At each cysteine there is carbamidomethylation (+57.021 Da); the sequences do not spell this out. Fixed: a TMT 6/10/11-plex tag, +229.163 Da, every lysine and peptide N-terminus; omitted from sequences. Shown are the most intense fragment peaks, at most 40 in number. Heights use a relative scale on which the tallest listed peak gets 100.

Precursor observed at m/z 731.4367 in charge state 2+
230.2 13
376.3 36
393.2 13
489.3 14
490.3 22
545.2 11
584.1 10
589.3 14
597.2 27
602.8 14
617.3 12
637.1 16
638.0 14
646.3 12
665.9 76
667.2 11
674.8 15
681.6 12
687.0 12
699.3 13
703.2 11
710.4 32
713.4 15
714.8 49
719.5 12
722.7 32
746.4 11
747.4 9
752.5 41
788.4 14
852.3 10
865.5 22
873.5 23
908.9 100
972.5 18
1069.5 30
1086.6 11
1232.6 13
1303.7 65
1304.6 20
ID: YGFIYVNK (very high)
Mods: only the fixed ones; Molecular formula: C66[13C]8H110N12[15N]2O16; Calculated mass: 1460.8433 Da; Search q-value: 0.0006; Measured neutral mass: 1460.859 Da
Labelled peaks:
* 376.3 = y1
* 393.2 = b1
* 490.3 = y2
* 589.3 = y3
* 597.2 = b3
* 710.4 = b4
* 722.7 = parent-H2O++
* 752.5 = y4
* 865.5 = y5
* 873.5 = b5
* 972.5 = b6
* 1069.5 = y7
* 1086.6 = b7

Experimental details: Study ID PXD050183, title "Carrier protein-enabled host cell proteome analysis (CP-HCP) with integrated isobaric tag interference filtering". Sample: Escherichia coli. The study tests how a high-abundance recombinant protein (BSA) interferes with quantification of E. coli host cell proteins in TMT-multiplexed carrier-proteome experiments. It compares MS2 and MS3 (SPS with real-time search) acquisition methods and introduces an interference detection channel to flag co-isolation and co-fragmentation. Recorded for this sample: strain: DH5-alpha; material: cell lysate digest; medium: LB broth. Digestion: trypsin. The peptide ions were fragmented by CID; the mass spectrometer was Orbitrap Fusion. Expect fragment mass errors of up to 0.5 m/z.